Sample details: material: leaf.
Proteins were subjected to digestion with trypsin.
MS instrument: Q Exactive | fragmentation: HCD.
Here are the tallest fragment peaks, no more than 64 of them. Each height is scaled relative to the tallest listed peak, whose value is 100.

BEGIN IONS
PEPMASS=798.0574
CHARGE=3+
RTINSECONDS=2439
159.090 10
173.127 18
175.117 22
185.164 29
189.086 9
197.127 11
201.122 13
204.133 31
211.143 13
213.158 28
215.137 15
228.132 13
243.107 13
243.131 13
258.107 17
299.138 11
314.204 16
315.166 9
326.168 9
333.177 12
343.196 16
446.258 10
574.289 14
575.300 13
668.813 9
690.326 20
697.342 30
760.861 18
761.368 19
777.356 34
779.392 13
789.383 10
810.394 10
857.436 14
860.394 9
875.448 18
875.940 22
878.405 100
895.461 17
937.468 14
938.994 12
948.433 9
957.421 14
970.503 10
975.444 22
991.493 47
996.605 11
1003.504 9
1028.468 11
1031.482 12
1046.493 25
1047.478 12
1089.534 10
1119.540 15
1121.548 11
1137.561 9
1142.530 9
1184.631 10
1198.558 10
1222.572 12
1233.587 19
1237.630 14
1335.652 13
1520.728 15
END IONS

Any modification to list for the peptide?
No modifications to list.

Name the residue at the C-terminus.
Lysine, K.

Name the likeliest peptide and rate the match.
VLTMESQADALNQLTSDELEGK
Posterior probability: 0.99
Could also be: nothing close

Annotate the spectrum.
mz,ion
204.13,y2 +GK
333.18,y3 +E
446.26,y4 +L
575.30,y5 +E
690.33,y6 +D
777.36,y7 +S
878.41,y8 +T
991.49,y9 +L
1119.54,y10 +Q
1233.59,y11 +N
213.16,b2 +VL
314.20,b3 +T
574.29,b5 +ME
789.38,b7 +SQ
975.44,b9 +AD
1046.49,b10 +A
315.17,y3-H2O
860.39,y8-H2O
1031.48,y19-NH3 2+
957.42,b9-H2O
1028.47,b10-H2O
1142.53,b11-NH3
185.16,a2
189.09,internal TS
197.13,internal LT-H2O
215.14,internal LT
228.13,internal LN
243.11,internal NQ
243.13,internal EL
258.11,internal ADA
343.20,internal QLT

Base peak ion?
The peak at m/z 878.405 is the ion y8, which here means the last 8 residues (TSDELEGK), charge 1+.

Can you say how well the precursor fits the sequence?
From the calculated m/z, 798.0565, an error of +1.2 ppm follows.

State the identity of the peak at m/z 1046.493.
m/z 1046.493 represents b10, namely the first 10 residues (VLTMESQADA), charge 1+.